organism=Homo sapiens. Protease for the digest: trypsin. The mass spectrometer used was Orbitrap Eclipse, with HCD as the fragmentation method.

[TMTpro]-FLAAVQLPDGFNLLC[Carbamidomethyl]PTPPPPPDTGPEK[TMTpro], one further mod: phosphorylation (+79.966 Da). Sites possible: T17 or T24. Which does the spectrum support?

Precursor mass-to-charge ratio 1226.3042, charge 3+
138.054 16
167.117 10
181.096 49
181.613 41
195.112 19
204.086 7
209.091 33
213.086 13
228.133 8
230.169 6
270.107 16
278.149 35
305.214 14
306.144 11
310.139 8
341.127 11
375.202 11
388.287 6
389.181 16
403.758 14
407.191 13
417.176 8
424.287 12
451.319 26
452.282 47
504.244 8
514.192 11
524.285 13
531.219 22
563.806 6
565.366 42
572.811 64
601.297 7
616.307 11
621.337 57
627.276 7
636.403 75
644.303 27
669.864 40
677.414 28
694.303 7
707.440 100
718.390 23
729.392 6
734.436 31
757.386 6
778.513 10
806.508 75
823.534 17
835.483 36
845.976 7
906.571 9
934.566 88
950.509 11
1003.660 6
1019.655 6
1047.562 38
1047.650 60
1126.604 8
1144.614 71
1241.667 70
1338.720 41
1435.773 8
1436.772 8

Evidence: y8++ at 572.811, y8 at 1144.614 and y9 at 1241.667. Fits T17. Does not fit T24. Site: T17. Peptide: [TMTpro]-FLAAVQLPDGFNLLC[Carbamidomethyl]PT[Phospho]PPPPPDTGPEK[TMTpro].

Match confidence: very high, 99%
Fragment annotation:
m/z 451.319: y1
m/z 677.414: y3
m/z 734.436: y4
m/z 835.483: y5
m/z 950.509: y6
m/z 1047.562: y7
m/z 524.285: y7++
m/z 1144.614: y8
m/z 572.811: y8++
m/z 1241.667: y9
m/z 621.337: y9++
m/z 1338.720: y10
m/z 669.864: y10++
m/z 1435.773: y11
m/z 718.390: y11++
m/z 452.282: b1
m/z 565.366: b2
m/z 636.403: b3
m/z 707.440: b4
m/z 806.508: b5
m/z 934.566: b6
m/z 1047.650: b7
m/z 1126.604: y8-H2O
m/z 563.806: y8-H2O++
m/z 424.287: a1
m/z 778.513: a5
m/z 906.571: a6
m/z 1019.655: a7
m/z 167.117: internal PP-CO
m/z 195.112: internal PP
m/z 213.086: internal PD
m/z 228.133: internal VQ
m/z 270.107: internal PDG
m/z 310.139: internal PPD
m/z 375.202: internal FNL
m/z 407.191: internal PPPD
m/z 417.176: internal PDGF
m/z 504.244: internal PPPPD
m/z 531.219: internal PDGFN
m/z 601.297: internal PPPPPD
m/z 644.303: internal PDGFNL
m/z 305.214: whole tag
m/z 1436.772: y11 isotope